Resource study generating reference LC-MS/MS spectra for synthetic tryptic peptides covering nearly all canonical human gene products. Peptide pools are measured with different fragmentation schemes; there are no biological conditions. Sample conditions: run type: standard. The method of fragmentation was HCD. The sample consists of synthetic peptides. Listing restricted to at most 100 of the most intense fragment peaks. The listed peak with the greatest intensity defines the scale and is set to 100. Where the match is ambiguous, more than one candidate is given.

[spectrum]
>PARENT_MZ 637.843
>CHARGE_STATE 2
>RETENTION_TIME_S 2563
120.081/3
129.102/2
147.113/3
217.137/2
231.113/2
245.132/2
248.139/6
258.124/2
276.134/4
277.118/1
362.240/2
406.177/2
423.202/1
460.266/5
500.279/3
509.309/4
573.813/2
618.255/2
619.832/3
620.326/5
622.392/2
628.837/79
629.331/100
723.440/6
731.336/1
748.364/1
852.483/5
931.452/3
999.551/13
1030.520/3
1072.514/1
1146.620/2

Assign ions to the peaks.
imm(F) (120.081), y(1)-H2O (129.102), y(1) (147.113), a(2) (248.139), b(2)-H2O (258.124), b(2) (276.134), int. FE (277.118), y(3) (362.240), b(3)-NH3 (406.177), b(3) (423.202), y(8) 2+ (500.279), y(4) (509.309), y(9) 2+ (573.813), y(5) (622.392), p-H2O 2+ (628.837), p-NH3 2+ (629.331), y(6) (723.440), b(6)-H2O (748.364), y(7) (852.483), y(8) (999.551), y(9) (1146.620)

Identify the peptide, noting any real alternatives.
{"QFFETIFSKK": "99%"}

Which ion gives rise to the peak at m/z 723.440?
Ion y(6) is the peak at m/z 723.440: the last 6 residues (TIFSKK), charge 1+.